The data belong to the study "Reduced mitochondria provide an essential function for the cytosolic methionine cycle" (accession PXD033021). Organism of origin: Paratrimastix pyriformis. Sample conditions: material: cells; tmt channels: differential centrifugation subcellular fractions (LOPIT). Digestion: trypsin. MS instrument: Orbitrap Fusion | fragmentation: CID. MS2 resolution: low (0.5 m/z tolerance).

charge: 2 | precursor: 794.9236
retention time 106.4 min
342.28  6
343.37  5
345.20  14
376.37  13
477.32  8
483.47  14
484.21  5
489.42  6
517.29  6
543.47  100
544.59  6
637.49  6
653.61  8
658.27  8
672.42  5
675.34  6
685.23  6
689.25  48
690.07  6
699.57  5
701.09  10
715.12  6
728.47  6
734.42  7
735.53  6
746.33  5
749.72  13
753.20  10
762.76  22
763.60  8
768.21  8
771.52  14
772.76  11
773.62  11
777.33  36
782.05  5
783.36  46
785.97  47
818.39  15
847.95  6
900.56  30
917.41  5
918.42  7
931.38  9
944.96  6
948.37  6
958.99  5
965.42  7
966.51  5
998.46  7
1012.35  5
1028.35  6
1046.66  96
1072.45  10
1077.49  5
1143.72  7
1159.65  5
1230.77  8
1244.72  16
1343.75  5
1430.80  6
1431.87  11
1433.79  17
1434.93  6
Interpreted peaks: 543.47 y5, 658.27 y6, 771.52 y7, 900.56 y8, 1072.45 y10, 1143.72 y11, 1244.72 y12, 345.20 b1, 517.29 b3, 689.25 b5, 818.39 b6, 931.38 b7, 1046.66 b8, 1159.65 b9, 1230.77 b10, 1343.75 b11, 342.28 y3-17, 998.46 y9-17, 1028.35 b8-18, 489.42 a3, 785.97 precursor-18^2, 544.59 y5 iso1, 690.07 b5 iso1
Top candidate: [TMT6plex]-DTAGDELDLALAR (0.99)
Formula: C64[13C]4H114N17[15N]O25 | Calculated monoisotopic mass: 1587.8307 Da | Share of listed intensity explained: 55% | Bond coverage: 10 of 12 | Measured neutral mass: 1587.833 Da